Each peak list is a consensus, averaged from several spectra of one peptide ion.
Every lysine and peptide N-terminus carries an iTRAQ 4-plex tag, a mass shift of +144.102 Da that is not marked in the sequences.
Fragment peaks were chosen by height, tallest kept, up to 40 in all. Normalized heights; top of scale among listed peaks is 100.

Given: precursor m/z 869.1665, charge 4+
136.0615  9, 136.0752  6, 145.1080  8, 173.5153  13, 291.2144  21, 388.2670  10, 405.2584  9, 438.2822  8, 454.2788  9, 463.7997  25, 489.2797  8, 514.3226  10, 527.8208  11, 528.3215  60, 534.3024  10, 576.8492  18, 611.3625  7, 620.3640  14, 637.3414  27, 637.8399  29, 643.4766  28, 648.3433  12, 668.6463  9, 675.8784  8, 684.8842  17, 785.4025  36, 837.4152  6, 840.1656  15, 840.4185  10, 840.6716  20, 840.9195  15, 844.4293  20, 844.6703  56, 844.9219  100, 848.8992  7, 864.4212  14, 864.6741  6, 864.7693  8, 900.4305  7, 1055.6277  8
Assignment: LLKPGEEPS(+79.97)EYTDEEDTKDHNKQD [0.35]; else LLKPGEEPSEY(+79.97)TDEEDTKDHNKQD [0.30]; else LLKPGEEPSEYT(+79.97)DEEDTKDHNKQD [0.20]
The doubt is over which residue is modified.
Ions assigned (first sequence):
mz,ion
136.08,Imm-Y
145.11,tag ion
463.80,b6^2
489.28,internal-DTK
528.32,b7^2
534.30,y3
576.85,b8^2
611.36,b9-H3PO4^2
637.34,y8^2
637.84,y8^2 isotope
643.48,b3
648.34,y4
675.88,b10-H3PO4^2
785.40,y5
844.67,parent-H3PO4^4
844.92,parent-H3PO4^4 isotope
900.43,y6
1055.63,b7

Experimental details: The sample derives from Plasmodium falciparum. Spectra were acquired by HCD fragmentation.